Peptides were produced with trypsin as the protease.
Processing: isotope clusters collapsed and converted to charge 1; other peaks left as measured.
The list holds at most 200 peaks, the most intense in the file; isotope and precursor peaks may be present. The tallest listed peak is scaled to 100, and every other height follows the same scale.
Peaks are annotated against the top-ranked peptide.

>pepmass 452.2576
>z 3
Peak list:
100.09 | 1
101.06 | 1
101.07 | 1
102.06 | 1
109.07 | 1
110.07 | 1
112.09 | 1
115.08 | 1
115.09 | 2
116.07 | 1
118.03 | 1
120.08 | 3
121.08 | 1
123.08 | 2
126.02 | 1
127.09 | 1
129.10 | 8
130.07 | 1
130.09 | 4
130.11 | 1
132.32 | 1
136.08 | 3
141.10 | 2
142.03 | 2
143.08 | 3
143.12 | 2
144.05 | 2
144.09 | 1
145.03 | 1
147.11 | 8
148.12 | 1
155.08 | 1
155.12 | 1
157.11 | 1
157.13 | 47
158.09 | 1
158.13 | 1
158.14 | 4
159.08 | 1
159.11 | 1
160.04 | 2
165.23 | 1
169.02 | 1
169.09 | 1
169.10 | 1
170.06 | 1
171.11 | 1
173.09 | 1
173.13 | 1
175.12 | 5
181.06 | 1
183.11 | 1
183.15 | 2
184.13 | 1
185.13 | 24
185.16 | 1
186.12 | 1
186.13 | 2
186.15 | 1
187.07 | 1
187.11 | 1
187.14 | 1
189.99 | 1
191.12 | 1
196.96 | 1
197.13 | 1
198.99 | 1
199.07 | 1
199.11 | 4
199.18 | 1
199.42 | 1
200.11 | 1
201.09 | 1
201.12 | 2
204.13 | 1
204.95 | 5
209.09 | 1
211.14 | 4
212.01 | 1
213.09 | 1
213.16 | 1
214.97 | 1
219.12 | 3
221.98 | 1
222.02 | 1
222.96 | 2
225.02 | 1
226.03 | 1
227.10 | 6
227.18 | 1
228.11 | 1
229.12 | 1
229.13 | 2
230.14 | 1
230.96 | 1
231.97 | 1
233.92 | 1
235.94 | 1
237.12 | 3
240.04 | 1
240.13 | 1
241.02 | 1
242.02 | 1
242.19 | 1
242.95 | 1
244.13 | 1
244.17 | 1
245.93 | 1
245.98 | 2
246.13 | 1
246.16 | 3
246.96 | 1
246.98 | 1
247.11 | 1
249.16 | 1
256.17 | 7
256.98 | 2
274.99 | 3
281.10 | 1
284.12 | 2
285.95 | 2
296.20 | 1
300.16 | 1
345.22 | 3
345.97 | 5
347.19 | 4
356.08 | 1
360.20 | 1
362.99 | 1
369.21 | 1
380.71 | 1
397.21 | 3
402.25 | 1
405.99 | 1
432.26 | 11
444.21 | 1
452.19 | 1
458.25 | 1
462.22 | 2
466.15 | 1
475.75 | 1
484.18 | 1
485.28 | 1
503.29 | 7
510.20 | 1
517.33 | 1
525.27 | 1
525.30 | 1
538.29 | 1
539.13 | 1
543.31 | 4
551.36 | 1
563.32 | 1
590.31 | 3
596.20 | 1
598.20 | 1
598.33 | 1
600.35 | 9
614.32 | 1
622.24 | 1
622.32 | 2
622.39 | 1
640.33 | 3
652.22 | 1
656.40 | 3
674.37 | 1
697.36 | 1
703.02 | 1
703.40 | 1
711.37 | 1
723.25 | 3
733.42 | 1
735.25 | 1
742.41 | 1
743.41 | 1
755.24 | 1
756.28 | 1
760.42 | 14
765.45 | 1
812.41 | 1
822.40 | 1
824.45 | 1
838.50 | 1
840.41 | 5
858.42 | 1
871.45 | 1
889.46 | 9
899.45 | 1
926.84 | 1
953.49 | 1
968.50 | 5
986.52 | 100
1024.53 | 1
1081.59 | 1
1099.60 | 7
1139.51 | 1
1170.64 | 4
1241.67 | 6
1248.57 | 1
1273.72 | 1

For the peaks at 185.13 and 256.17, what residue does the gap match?
They sit 71.04 apart, and that matches alanine (A) (residue mass 71.04).

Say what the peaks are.
986.52 y9 | 157.13 a2 | 185.13 b2 | 760.42 y7 | 889.46 y8 | 147.11 y1 | 129.10 y1-H2O | 256.17 b3 | 1099.60 y10 | 227.10 int. PE | 1241.67 y12 | 968.50 y9-H2O | 347.19 y3 | 130.09 y1-NH3 | 1170.64 y11 | 158.14 a2 M+1 | 199.11 int. PE-CO | 211.14 int. LP | 143.08 int. AA | 397.21 int. LPEG | 590.31 y5 | 640.33 int. PEGLKD | 284.12 int. PEG | 462.22 y4 | 186.13 b2 M+1 | 143.12 int. GL-CO | 183.15 int. LP-CO | 115.09 int. AA-CO | 871.45 y8-H2O | 300.16 int. EGL | 102.06 imm(E) | 525.30 int. PEGLK | 765.45 b8 | 171.11 int. GL | 148.12 y1 M+1 | 380.71 y7 2+ | 1081.59 y10-H2O | 130.11 y1-H2O M+1 | 703.40 y6 | 444.21 y4-H2O | 200.11 int. PE-CO M+1 | 187.07 int. EG | 173.09 int. AE-CO | 242.19 int. LK | 742.41 y7-H2O | 228.11 int. PE M+1 | 159.08 int. EG-CO | 201.09 int. AE | 144.09 int. AA M+1 | 209.09 int. PE-H2O | 244.13 int. KD

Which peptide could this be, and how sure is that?
LAALPEGLKDAEK 99%

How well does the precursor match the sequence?
The theoretical value, m/z 452.2574, yields a relative error of +0.4 ppm.

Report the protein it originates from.
Hsp70-Hsp90 organizing protein 2 (LOC104240660, A0A1U7XSC4, Nicotiana sylvestris), residues 434 to 446 (other genes whose proteins hold it: 2).

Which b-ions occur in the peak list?
b2, b3 and b8.

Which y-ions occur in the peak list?
y1, y3, y4, y5, y6, y7, y8, y9, y10, y11 and y12.